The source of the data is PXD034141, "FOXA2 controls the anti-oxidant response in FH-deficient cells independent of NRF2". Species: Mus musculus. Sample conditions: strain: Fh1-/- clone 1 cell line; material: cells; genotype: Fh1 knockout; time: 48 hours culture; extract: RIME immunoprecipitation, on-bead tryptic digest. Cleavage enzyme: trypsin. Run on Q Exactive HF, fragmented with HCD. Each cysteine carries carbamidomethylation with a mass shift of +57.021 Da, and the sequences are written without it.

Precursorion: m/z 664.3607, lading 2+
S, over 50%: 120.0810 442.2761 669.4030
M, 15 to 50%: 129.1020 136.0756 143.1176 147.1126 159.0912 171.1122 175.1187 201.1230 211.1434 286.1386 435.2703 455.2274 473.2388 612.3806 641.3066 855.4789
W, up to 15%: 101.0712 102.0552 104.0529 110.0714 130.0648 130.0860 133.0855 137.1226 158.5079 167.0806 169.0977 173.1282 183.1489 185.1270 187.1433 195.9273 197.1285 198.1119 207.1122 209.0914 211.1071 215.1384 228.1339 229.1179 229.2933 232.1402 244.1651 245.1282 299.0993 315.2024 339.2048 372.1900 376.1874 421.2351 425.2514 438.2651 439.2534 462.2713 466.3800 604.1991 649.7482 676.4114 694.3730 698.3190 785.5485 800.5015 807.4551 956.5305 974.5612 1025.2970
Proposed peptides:
- (pyro)-QFLTWGGIPLGR (confidence 0.99)
Theoretical neutral mass: 1326.7085 Da; Mass error: -1.2 ppm; Intensity explained: 56%; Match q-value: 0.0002; Protein's organism: Mus musculus; Residues the ladder does not order: Q1-L3, G7-I8, P9-L10
Fragment assignments:
* 101.07 = Q immonium
* 120.08 = F immonium
* 143.12 = internal-GI-CO
* 159.09 = W immonium
* 171.11 = internal-GI
* 175.12 = y1
* 183.15 = internal-IP-CO
* 187.14 = internal-LT-CO
* 197.13 = internal-LT-H2O
* 211.14 = internal-IP
* 215.14 = internal-LT
* 228.13 = internal-GGI
* 232.14 = y2
* 372.19 = b3
* 425.25 = y4-NH3
* 442.28 = y4
* 455.23 = b4-H2O
* 473.24 = b4
* 612.38 = y6
* 641.31 = b5-H2O
* 669.40 = y7
* 855.48 = y8
* 956.53 = y9